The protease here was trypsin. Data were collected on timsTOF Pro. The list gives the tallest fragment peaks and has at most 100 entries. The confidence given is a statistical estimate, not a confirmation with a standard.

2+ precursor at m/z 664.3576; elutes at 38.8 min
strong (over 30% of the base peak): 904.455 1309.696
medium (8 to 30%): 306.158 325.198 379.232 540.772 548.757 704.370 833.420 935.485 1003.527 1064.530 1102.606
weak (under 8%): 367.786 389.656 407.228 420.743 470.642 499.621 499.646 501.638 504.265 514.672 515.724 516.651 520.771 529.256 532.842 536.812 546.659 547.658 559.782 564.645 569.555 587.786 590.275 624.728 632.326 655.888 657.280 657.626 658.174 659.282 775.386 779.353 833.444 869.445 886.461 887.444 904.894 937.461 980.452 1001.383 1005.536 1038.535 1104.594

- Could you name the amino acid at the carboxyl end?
  K, that is, lysine.

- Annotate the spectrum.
  y4 at 504.265, y6 at 704.370, y7 at 833.420, y8 at 904.455, y9 at 1003.527, y10 at 1102.606, y8-18 at 886.461, y8-17 at 887.444, b4-17 at 407.228, b9-18 at 935.485, b10-18 at 1064.530

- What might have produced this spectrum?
  QPVVAETVEEVK - confident

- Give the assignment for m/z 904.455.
  m/z 904.455, ion y8, the last 8 residues (AETVEEVK), charge 1+.

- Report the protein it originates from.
  Large ribosomal subunit protein mL50 (MRPL50, Q2KI49), residues 35 to 46 (shared; other genes: 2).